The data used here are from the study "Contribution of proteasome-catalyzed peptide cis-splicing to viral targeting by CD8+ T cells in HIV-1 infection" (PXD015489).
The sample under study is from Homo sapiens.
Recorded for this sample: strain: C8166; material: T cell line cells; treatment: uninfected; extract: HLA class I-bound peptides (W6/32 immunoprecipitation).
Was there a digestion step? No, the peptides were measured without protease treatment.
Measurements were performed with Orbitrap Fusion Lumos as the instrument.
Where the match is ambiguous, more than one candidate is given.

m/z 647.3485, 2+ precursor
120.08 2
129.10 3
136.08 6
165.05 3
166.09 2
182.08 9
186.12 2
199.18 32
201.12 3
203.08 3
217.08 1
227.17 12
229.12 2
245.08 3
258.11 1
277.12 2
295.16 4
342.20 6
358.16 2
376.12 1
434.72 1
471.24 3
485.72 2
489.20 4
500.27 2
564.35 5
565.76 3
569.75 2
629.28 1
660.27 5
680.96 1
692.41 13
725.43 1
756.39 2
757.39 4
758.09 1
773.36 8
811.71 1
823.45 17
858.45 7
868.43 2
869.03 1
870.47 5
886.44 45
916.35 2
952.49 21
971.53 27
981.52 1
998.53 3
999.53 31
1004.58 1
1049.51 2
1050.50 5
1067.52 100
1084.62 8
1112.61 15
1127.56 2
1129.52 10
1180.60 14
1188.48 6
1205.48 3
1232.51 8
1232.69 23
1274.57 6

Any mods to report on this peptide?
No modification to report.

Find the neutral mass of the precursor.
1292.682 Da, where the mass equals 2 times (m/z − 1.00728).

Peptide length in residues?
10 residues long.

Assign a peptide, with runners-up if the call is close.
- LLDEMQRLLY 0.99

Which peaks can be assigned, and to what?
immonium Y at 136.08 | y1+ at 182.08 | a2+ at 199.18 | int. LD-CO at 201.12 | int. DE-CO at 217.08 | b2+ at 227.17 | int. LD at 229.12 | int. DE at 245.08 | y2+ at 295.16 | b3+ at 342.20 | int. LDE at 358.16 | int. DEM at 376.12 | b7-H2O++ at 434.72 | b4+ at 471.24 | int. LDEM at 489.20 | b8++ at 500.27 | y4+ at 564.35 | y5+ at 692.41 | y6+ at 823.45 | a7+ at 858.45 | b7-H2O+ at 868.43 | b7+ at 886.44 | y7+ at 952.49 | a8+ at 971.53 | b8-H2O+ at 981.52 | b8+ at 999.53 | y8-H2O+ at 1049.51 | y8-NH3+ at 1050.50 | y8+ at 1067.52 | a9+ at 1084.62 | b9+ at 1112.61 | y9+ at 1180.60

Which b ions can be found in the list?
b2, b3, b4, b7, b8 and b9.

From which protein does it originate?
Zinc finger protein 530 (ZNF530, Q6P9A1), residues 30 to 39.

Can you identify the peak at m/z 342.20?
The annotation at m/z 342.20 is b3+, which stands for the first 3 residues (LLD), charge 1+.